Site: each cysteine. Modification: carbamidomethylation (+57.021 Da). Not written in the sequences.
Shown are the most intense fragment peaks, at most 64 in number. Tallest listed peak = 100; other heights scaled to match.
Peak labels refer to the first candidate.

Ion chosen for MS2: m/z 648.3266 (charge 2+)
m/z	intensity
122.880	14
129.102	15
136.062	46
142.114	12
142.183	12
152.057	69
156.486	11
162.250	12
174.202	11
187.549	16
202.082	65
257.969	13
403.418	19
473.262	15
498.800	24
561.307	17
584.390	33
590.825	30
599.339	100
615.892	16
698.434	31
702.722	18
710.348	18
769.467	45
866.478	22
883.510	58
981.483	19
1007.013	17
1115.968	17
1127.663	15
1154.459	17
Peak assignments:
prec-H3PO4++ 599.34
b2 202.08
y8-H3PO4 883.51
y7-H3PO4 769.47
y5-H3PO4 584.39
y6-H3PO4 698.43
y9-H3PO4++ 498.80
y8 981.48
b7-NH3 710.35
Best match: SNLNANLS[+79.9663]VKR
P(correct): 99%
Mods: phosphorylation on S8
Molecular formula: C50H91N18O20P
Precursor error: -0.6 ppm
Share of listed intensity explained: 47%
Bond coverage: 2 of 10
Neutral mass: 1294.639 Da

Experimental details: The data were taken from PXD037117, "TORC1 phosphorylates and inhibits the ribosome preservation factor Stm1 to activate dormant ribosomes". The study's record names Saccharomyces cerevisiae and Homo sapiens. The sample: extract: phosphopeptides (Fe(III)-IMAC enrichment). Recorded on Orbitrap Fusion Lumos.